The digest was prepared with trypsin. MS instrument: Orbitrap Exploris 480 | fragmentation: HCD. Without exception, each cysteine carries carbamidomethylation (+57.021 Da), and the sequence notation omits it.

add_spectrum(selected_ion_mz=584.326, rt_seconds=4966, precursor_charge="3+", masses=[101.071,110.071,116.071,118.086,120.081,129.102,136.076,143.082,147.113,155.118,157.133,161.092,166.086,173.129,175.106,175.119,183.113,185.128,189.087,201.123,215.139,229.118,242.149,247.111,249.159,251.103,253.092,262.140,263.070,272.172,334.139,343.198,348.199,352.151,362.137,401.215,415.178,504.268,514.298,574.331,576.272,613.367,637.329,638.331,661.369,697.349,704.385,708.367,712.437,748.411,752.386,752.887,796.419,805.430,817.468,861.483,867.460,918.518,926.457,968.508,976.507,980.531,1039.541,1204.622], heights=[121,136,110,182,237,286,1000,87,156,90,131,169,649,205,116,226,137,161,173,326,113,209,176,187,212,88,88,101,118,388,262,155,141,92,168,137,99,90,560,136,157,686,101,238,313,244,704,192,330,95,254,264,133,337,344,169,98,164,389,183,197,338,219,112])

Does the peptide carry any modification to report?
None.

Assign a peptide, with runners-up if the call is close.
{"GALTPGKDADIVVLEPR": 0.99}

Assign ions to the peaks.
101.071 a2; 175.119 y1; 242.149 b3; 272.172 y2; 343.198 b4; 401.215 y3; 514.298 y4; 613.367 y5; 712.437 y6; 926.457 b10; 1039.541 b11
Likely co-fragmented peptide: STYLSIEDIK (2+), giving 147.113 y1; 189.087 b2; 352.151 b3; 504.268 y4; 704.385 y6; 817.468 y7; 980.531 y8